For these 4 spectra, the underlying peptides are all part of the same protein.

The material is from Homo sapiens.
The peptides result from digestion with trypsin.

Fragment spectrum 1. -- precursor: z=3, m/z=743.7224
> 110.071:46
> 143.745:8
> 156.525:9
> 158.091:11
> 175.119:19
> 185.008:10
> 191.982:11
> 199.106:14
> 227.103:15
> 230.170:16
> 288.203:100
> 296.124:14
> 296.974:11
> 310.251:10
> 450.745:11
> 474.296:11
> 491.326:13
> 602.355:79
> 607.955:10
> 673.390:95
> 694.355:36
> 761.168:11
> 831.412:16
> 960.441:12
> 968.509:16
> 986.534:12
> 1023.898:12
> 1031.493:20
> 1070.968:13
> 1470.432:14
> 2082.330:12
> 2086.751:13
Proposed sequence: (+229.16)-MLQAPESVLAEHYQDLR [confident]
Marked peaks:
175.119 y(1)
288.203 y(2)
694.355 y(5)
831.412 y(6)
1031.493 y(8)
474.296 b(2)
602.355 b(3)
673.390 b(4)
158.091 y(1)-NH3
968.509 b(7)-H2O
199.106 internal PE-CO
227.103 internal PE
110.071 H immonium
230.170 cleaved tag

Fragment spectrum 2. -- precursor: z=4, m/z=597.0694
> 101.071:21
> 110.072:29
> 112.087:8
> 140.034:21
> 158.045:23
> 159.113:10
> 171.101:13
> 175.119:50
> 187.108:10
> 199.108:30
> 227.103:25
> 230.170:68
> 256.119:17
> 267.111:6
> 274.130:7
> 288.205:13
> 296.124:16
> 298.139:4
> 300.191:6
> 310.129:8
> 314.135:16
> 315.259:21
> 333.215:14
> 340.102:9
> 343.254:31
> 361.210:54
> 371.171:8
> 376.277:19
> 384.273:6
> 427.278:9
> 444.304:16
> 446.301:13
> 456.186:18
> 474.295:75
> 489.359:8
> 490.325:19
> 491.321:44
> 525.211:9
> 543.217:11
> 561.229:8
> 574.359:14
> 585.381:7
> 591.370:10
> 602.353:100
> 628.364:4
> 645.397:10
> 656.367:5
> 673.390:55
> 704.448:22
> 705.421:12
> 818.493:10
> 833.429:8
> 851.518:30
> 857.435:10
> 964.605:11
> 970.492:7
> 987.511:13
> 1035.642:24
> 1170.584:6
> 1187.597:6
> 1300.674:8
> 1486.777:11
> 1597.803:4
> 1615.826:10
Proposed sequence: (+229.16)-MLQAPESVLAEHYQDLRR [confident]
Marked peaks:
175.119 y(1)
444.304 y(3)
987.511 y(7)
1187.597 y(9)
1300.674 y(10)
1486.777 y(12)
1615.826 y(13)
361.210 b(1)
474.295 b(2)
602.353 b(3)
673.390 b(4)
427.278 y(3)-NH3
833.429 y(6)-NH3
970.492 y(7)-NH3
1597.803 y(13)-H2O
656.367 b(4)-NH3
333.215 a(1)
446.301 a(2)
574.359 a(3)
645.397 a(4)
159.113 internal SV-CO
187.108 internal SV
199.108 internal PE-CO
227.103 internal PE
267.111 internal EH
296.124 internal PES-H2O
298.139 internal APE
300.191 internal SVL
314.135 internal PES
101.071 Q immonium
110.072 H immonium
112.087 R-NH3 immonium
230.170 cleaved tag

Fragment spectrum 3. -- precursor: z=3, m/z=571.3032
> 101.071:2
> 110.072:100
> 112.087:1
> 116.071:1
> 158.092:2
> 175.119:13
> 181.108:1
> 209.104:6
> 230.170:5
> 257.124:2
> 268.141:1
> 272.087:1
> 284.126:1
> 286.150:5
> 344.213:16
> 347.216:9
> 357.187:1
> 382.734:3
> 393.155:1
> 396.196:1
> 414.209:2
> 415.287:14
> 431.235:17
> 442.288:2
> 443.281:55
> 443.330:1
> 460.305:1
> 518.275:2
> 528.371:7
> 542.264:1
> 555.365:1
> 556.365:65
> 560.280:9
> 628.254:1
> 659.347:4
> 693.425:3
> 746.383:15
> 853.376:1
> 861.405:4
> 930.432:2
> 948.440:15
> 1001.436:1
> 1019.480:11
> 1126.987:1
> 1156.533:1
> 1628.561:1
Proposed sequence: (+229.16)-NVIHASDSVEGAQR [confident]
Marked peaks:
175.119 y(1)
431.235 y(4)
560.280 y(5)
659.347 y(6)
746.383 y(7)
861.405 y(8)
948.440 y(9)
1019.480 y(10)
1156.533 y(11)
344.213 b(1)
443.281 b(2)
556.365 b(3)
693.425 b(4)
347.216 b(4)²⁺
382.734 b(5)²⁺
158.092 y(1)-NH3
286.150 y(2)-NH3
357.187 y(3)-NH3
414.209 y(4)-NH3
542.264 y(5)-H2O
930.432 y(9)-H2O
518.275 b(8)-H2O²⁺
415.287 a(2)
528.371 a(3)
181.108 internal HA-CO
209.104 internal HA
257.124 internal GAQ
101.071 Q immonium
110.072 H immonium
112.087 R-NH3 immonium
230.170 cleaved tag

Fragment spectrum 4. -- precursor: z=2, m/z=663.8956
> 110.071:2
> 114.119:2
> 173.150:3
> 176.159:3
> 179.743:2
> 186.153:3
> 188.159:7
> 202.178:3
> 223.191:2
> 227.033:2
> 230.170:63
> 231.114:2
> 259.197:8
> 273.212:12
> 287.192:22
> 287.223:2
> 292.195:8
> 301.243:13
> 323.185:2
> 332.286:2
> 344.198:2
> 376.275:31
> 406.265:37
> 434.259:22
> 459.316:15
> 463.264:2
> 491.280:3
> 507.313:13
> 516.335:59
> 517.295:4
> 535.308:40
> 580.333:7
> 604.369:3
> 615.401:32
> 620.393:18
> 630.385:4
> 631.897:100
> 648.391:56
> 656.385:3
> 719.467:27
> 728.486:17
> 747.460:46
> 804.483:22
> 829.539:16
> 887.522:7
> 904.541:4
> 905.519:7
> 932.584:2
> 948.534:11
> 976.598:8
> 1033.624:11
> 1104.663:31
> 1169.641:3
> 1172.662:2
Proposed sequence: (+229.16)-GFTLVGM(+15.99)K(+229.16) [confident]
Marked peaks:
376.275 y(1)
580.333 y(3)
287.192 b(1)
434.259 b(2)
535.308 b(3)
648.391 b(4)
747.460 b(5)
804.483 b(6)
459.316 y(2)-CH4SO
516.335 y(3)-CH4SO
615.401 y(4)-CH4SO
728.486 y(5)-CH4SO
829.539 y(6)-CH4SO
976.598 y(7)-CH4SO
517.295 b(3)-H2O
630.385 b(4)-H2O
887.522 b(7)-CH4SO
259.197 a(1)
406.265 a(2)
507.313 a(3)
620.393 a(4)
719.467 a(5)
631.897 p-CH4SO²⁺
230.170 cleaved tag

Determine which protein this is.
Nucleoside diphosphate kinase, mitochondrial (NME4, O00746).

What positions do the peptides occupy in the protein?
GFTLVGMK (65-72), MLQAPESVLAEHYQDLR (73-89), MLQAPESVLAEHYQDLRR (73-90), NVIHASDSVEGAQR (148-161).

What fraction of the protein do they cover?
They cover 40 of 187 residues (21%).